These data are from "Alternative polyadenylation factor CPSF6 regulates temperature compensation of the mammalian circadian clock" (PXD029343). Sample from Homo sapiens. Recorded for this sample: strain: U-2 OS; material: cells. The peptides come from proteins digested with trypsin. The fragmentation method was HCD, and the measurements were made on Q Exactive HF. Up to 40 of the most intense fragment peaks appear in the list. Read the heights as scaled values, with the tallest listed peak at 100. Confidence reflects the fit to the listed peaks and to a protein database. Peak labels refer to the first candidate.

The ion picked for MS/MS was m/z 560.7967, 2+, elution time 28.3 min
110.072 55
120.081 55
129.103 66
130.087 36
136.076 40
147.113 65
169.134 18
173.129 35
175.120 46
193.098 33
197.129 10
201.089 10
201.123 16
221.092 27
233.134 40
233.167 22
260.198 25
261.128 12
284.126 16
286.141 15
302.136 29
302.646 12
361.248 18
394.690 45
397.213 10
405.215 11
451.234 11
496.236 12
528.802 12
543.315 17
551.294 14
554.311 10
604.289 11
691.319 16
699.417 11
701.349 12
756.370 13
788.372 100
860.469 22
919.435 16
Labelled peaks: 147.113 (y1 +K); 260.198 (y2 +I); 860.469 (y7); 261.128 (b2 +M[+15.9949]L); 129.103 (y1-H2O); 130.087 (y1-NH3); 197.129 (b2-CH4SO); 233.134 (a2); 110.072 (immonium H); 120.081 (immonium F)
Candidate: M[+15.9949]LTNHTFIK
Confidence: fairly high, 90%
Mods: oxidation on M1 | Theoretical neutral mass: 1119.5747 Da | Precursor error: +3.7 ppm | Bonds covered: 3 of 8 | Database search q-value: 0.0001 | Protein: Dual specificity mitogen-activated protein kinase kinase 2 (MAP2K2, P36507) | Observed mass: 1119.579 Da | Residues the ladder does not order: M1-L2, T3-F7